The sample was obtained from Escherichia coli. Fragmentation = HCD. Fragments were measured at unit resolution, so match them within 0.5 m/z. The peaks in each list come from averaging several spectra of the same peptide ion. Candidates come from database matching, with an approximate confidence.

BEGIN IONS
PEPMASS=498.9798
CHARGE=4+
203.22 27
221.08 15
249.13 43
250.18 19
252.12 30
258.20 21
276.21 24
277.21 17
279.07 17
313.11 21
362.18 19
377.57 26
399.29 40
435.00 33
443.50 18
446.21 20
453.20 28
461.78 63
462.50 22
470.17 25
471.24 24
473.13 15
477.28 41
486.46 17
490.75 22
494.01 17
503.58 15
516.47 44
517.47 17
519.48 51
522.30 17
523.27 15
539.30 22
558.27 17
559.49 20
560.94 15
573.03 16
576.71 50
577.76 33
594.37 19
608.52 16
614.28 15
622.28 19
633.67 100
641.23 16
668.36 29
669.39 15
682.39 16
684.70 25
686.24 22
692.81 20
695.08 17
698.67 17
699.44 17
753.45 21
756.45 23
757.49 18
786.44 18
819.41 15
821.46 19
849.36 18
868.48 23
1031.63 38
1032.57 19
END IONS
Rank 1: NHFASEYIYN[+0.9840]AYKDEK
Certainty: 99%
Calculated monoisotopic mass: 1991.8901 Da; Protein match: Bifunctional aldehyde-alcohol dehydrogenase AdhE (adhE, P0A9Q7); Protein's organism: Escherichia coli
Peak identities:
  519.48 y4
  516.47 y8++
  399.29 b3
  1031.63 y8
  435.00 y7++
  252.12 b2
  668.36 b6-H2O
  470.17 b4
  276.21 y2
  868.48 y7
  539.30 b5-H2O
  686.24 b6
  258.20 y2-H2O
  753.45 y6
  1032.57 y8 isotope
  849.36 b7
  573.03 y9++
  682.39 y5
  669.39 b6-H2O isotope